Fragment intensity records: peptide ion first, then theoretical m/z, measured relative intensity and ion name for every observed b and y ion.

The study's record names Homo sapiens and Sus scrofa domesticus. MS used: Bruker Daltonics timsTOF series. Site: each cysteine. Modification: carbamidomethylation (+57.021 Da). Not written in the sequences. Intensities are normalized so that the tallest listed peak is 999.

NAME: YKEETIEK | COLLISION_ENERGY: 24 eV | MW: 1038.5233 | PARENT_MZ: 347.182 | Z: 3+
MZ | Relative | Annotation
748.372 | 419 | y6
651.298 | 709 | b5
550.251 | 537 | b4
490.287 | 892 | y4
438.737 | 881 | y7++
421.208 | 473 | b3
389.239 | 677 | y3
292.166 | 935 | b2
276.155 | 999 | y2

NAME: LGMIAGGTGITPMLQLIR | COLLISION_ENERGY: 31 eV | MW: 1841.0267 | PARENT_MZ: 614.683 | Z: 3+
MZ | Relative | Annotation
1141.676 | 396 | y10
972.518 | 213 | b11
971.571 | 337 | y8
871.471 | 355 | b10
870.523 | 999 | y7
773.470 | 207 | y6
770.948 | 443 | y15++
758.387 | 402 | b9
701.365 | 420 | b8
642.430 | 378 | y5
529.346 | 449 | y4
486.289 | 514 | y8++
435.765 | 520 | y7++
401.287 | 639 | y3
302.153 | 491 | b3

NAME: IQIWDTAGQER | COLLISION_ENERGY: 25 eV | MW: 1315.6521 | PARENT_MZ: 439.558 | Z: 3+
MZ | Relative | Annotation
776.353 | 285 | y7
757.388 | 321 | b6
661.326 | 274 | y6
656.340 | 268 | b5
560.279 | 999 | y5
541.313 | 268 | b4
489.242 | 928 | y4
432.220 | 428 | y3
355.234 | 577 | b3
242.150 | 369 | b2

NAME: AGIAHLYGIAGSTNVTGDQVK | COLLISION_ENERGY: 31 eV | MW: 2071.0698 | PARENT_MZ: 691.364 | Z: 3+
MZ | Relative | Annotation
1326.680 | 413 | b14
1212.637 | 534 | b13
1105.548 | 413 | y11
1048.527 | 542 | y10
1024.557 | 491 | b11
967.536 | 465 | b10
961.495 | 405 | y9
915.971 | 758 | y18++
896.499 | 525 | b9
860.447 | 250 | y8
783.415 | 577 | b8
746.404 | 551 | y7
726.393 | 198 | b7
713.378 | 284 | b15++
663.844 | 612 | b14++
647.336 | 913 | y6
588.796 | 568 | y12++
563.330 | 379 | b6
556.298 | 680 | b12++
546.288 | 344 | y5
481.251 | 732 | y9++
448.753 | 999 | b9++
374.240 | 551 | y3

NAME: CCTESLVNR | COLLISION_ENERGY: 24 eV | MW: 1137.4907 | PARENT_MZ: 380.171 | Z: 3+
MZ | Relative | Annotation
638.191 | 246 | b5
588.346 | 185 | y5
551.159 | 287 | b4
501.314 | 635 | y4
422.116 | 276 | b3
388.230 | 999 | y3
321.069 | 284 | b2
289.162 | 177 | y2

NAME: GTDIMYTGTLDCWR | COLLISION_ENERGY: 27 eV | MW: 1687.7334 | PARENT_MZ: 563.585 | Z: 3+
MZ | Relative | Annotation
1302.561 | 331 | y10
1008.457 | 319 | y8
940.408 | 331 | b9
907.409 | 325 | y7
850.388 | 55 | y6
839.360 | 288 | b8
749.340 | 484 | y5
681.291 | 386 | b6
636.256 | 380 | y4
586.264 | 343 | y9++
521.229 | 411 | y3
518.228 | 190 | b5
387.187 | 999 | b4
375.174 | 460 | y5++
361.198 | 282 | y2
274.103 | 736 | b3
261.118 | 760 | y3++